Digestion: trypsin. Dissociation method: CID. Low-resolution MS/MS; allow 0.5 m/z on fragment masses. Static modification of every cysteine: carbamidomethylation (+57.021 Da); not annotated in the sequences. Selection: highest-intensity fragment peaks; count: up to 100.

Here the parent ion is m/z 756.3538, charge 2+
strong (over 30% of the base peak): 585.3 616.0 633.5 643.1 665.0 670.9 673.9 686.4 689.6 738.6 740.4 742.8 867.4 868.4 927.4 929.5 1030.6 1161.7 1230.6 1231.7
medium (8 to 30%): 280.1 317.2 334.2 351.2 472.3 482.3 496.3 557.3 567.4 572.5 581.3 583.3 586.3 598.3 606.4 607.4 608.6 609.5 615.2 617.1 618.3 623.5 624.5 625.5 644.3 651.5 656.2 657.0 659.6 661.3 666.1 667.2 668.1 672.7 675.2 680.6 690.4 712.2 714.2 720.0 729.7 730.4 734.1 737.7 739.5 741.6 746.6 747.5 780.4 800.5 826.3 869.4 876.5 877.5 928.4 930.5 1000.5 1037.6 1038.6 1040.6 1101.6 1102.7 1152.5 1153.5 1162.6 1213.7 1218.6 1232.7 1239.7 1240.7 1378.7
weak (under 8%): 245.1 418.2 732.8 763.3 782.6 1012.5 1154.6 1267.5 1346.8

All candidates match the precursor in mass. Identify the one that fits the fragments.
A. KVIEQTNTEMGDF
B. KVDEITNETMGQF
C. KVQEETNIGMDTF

Best fit: B

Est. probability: 99%
Fragment ions: 351.2 [y3] | 472.3 [b4] | 482.3 [y4] | 557.3 [a5] | 567.4 [b5-H2O] | 583.3 [y5] | 585.3 [b5] | 586.3 [b5 13C] | 673.9 [b12^2] | 686.4 [b6] | 712.2 [y6] | 782.6 [b7-H2O] | 800.5 [b7] | 826.3 [y7] | 927.4 [y8] | 928.4 [y8 13C] | 929.5 [b8] | 930.5 [b8 13C] | 1012.5 [b9-H2O] | 1030.6 [b9] | 1040.6 [y9] | 1152.5 [y10-NH3] | 1153.5 [y10-NH3 13C] | 1161.7 [b10] | 1162.6 [b10 13C] | 1218.6 [b11] | 1267.5 [y11-NH3] | 1346.8 [b12]